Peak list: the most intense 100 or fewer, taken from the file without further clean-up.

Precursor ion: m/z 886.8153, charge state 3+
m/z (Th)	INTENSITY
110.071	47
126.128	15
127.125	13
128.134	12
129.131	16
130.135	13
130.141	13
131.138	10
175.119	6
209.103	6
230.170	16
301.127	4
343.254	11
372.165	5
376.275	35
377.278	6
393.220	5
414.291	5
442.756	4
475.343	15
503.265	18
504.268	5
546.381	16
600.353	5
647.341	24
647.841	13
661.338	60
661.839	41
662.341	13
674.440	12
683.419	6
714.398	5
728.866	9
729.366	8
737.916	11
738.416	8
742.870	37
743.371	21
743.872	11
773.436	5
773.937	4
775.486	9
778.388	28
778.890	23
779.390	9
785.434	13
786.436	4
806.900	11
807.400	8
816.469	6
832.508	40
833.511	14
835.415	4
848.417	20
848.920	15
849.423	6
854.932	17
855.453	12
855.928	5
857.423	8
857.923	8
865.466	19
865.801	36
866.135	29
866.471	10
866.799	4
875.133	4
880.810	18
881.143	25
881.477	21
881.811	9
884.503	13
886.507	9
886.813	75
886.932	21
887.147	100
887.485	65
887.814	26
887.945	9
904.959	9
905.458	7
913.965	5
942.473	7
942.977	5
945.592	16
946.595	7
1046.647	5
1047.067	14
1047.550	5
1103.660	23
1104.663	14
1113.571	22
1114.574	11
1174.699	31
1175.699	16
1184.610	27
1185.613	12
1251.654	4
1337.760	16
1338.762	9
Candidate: [+229.1629]-IAGENAVGGDAHYAGTLGTQAVK[+229.1629] (99%)
Elemental formula: C110[13C]8H190N30[15N]2O37
Mass error: +2.3 ppm
Share of listed intensity explained: 81%
Bonds covered: 19 of 22
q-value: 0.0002
Neutral mass: 2657.424 Da
Order taken from the database: G3-E4, G8-D10
Marked peaks: y1 (376.275) | y2 (475.343) | y3 (546.381) | y4 (674.440) | y5 (775.486) | y6 (832.508) | y7 (945.592) | y8 (1046.647) | y9 (1103.660) | y10 (1174.699) | y11 (1337.760) | y12++ (737.916) | y13++ (773.436) | b1 (343.254) | b2 (414.291) | b4 (600.353) | b5 (714.398) | b6 (785.434) | b7 (884.503) | b10 (1113.571) | b11 (1184.610) | b12++ (661.338) | b13++ (742.870) | b14++ (778.388) | b15++ (806.900) | b16++ (857.423) | b17++ (913.965) | b18++ (942.473) | b16-H2O++ (848.417) | b17-H2O++ (904.959) | precursor-H2O+++ (880.810) | precursor+++ (886.813) | AH internal (209.103) | HY internal (301.127) | AHY internal (372.165) | immonium H (110.071) | whole tag (230.170) | tag reporter (126.128) | tag reporter (127.125) | tag reporter (128.134) | tag reporter (129.131) | tag reporter (130.135) | tag reporter (130.141) | tag reporter (131.138) | y1 13C (377.278) | b12++ 13C (661.839) | b12++ 13C2 (662.341) | y12++ 13C (738.416) | b13++ 13C (743.371) | b13++ 13C2 (743.872) | y13++ 13C (773.937) | b14++ 13C (778.890) | b14++ 13C2 (779.390) | b6 13C (786.436) | b15++ 13C (807.400) | y6 13C (833.511) | b16-H2O++ 13C (848.920) | b16-H2O++ 13C2 (849.423) | b16++ 13C (857.923) | precursor-H2O+++ 13C (881.143) | precursor-H2O+++ 13C2 (881.477) | precursor-H2O+++ 13C3 (881.811) | precursor+++ 13C (887.147) | precursor+++ 13C2 (887.485) | precursor+++ 13C3 (887.814) | b17-H2O++ 13C (905.458) | b18++ 13C (942.977) | y7 13C (946.595) | y9 13C (1104.663) | b10 13C (1114.574) | y10 13C (1175.699) | b11 13C (1185.613) | y11 13C (1338.762)

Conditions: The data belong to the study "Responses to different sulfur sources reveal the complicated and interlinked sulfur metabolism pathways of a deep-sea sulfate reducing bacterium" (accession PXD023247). The sample was obtained from Oceanidesulfovibrio marinus. Sample details: run type: fraction series; strain: CS1; material: cells. The digesting enzyme was trypsin. Fragmentation was carried out by HCD, with Q Exactive Plus as the instrument.